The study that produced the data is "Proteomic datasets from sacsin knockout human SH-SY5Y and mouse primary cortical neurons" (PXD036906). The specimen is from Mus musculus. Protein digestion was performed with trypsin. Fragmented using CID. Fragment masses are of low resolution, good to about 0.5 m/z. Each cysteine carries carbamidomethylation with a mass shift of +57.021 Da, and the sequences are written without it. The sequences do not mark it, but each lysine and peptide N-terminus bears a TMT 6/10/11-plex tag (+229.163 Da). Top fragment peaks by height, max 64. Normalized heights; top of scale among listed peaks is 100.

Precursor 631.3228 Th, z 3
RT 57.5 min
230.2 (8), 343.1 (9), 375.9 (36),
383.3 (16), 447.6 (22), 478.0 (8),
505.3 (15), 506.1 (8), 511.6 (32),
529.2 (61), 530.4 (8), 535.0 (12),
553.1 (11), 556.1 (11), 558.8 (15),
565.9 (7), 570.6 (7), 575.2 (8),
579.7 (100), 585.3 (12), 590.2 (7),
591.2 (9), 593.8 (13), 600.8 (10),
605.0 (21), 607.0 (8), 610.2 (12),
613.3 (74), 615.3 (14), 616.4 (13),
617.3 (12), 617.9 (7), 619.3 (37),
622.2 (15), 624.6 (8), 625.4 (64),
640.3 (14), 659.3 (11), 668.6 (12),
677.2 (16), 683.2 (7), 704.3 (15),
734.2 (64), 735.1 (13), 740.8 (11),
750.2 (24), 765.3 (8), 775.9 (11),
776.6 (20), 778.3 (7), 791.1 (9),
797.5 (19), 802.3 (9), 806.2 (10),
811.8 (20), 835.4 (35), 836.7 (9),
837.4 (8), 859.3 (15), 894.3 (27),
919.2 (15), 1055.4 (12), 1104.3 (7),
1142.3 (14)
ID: YIIDTYGSHGAFYR (confidence 0.99)
Modifications: only the fixed ones; Calculated mass: 1890.9467 Da; Precursor mass error: -0.1 ppm; Bond coverage: 11 of 13; Source protein: Glycoprotein endo-alpha-1,2-mannosidase-like protein (Maneal, Q6P1J0); Protein positions: 237-250; Species: Mus musculus; Residues the ladder does not order: Y1-I3
Peak labels: y6^2 at 375.9, y8^2 at 447.6, y9^2 at 529.2, y4 at 556.1, y10-H2O^2 at 570.6, y10^2 at 579.7, a3 at 591.2, y5 at 613.3, b3 at 619.3, prec-H2O^3 at 625.4, b9^2 at 640.3, b10^2 at 668.6, b11^2 at 704.3, y6 at 750.2, b12^2 at 778.3, b5 at 835.4, y7 at 837.4, b13^2 at 859.3, y8 at 894.3, b7 at 1055.4, b8 at 1142.3